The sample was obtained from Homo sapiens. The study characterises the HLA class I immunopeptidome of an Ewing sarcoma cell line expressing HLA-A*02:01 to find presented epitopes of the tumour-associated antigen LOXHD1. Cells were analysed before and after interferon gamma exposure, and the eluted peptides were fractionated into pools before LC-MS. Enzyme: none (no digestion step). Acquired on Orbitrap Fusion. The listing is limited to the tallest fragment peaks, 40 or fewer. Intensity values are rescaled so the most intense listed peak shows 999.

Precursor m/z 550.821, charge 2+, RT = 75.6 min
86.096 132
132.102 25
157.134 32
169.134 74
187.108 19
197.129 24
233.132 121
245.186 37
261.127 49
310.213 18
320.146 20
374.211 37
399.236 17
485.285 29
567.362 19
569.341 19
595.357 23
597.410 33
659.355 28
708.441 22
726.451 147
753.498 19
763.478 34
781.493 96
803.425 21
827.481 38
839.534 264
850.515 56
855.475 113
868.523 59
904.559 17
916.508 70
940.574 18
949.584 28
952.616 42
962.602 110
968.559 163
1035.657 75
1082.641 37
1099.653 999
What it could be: {"ALLDRIVSVD": 0.99}
PTMs: none
Calculated monoisotopic mass: 1099.6237 Da
Matched intensity: 18%
Bond coverage: 5 of 9
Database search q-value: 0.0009
Protein match: Nuclear pore complex protein Nup205 (NUP205, Q92621)
Location: 1498-1507
Taxon: Homo sapiens
Observed mass: 1099.627 Da
Order taken from the database: A1-L2, D4-R5, I6-V7, V9-D10
Labelled peaks:
86.096 132 immonium L/I
132.102 25 unassigned
157.134 32 a2
169.134 74 unassigned
187.108 19 unassigned
197.129 24 unassigned
233.132 121 unassigned
245.186 37 unassigned
261.127 49 unassigned
310.213 18 unassigned
320.146 20 y3
374.211 37 unassigned
399.236 17 unassigned
485.285 29 unassigned
567.362 19 unassigned
569.341 19 b5
595.357 23 unassigned
597.410 33 unassigned
659.355 28 unassigned
708.441 22 unassigned
726.451 147 unassigned
753.498 19 a7
763.478 34 b7-H2O
781.493 96 b7
803.425 21 y7
827.481 38 unassigned
839.534 264 unassigned
850.515 56 b8-H2O
855.475 113 unassigned
868.523 59 b8
904.559 17 unassigned
916.508 70 y8
940.574 18 unassigned
949.584 28 b9-H2O
952.616 42 unassigned
962.602 110 unassigned
968.559 163 unassigned
1035.657 75 unassigned
1082.641 37 unassigned
1099.653 999 unassigned